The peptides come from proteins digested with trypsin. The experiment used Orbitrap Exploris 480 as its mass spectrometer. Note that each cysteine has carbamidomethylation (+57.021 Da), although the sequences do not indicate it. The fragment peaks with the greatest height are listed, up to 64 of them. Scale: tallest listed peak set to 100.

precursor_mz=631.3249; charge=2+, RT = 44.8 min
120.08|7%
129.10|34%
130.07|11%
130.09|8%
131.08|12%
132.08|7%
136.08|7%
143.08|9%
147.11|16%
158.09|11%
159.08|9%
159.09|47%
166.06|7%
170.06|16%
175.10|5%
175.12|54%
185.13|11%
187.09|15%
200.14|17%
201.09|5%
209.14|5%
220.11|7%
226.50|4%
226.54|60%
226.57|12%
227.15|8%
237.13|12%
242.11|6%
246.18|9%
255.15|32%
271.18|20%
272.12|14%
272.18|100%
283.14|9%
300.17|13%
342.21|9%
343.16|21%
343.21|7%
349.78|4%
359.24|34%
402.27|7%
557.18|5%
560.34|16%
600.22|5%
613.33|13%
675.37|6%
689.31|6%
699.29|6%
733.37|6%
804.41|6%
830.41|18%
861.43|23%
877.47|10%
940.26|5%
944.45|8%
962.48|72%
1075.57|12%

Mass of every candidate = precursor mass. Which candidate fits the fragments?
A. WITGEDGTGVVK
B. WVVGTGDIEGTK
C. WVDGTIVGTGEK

Answer: A
Per candidate, the matched b and y ions number 10 for A, 2 for B and 2 for C.

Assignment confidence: 0.99
Fragment matches: 147.11 -> y1, 246.18 -> y2, 402.27 -> y4, 560.34 -> y6, 675.37 -> y7, 804.41 -> y8, 861.43 -> y9, 962.48 -> y10, 1075.57 -> y11, 300.17 -> b2, 129.10 -> y1-H2O, 130.09 -> y1-NH3, 272.18 -> a2, 159.09 -> immonium W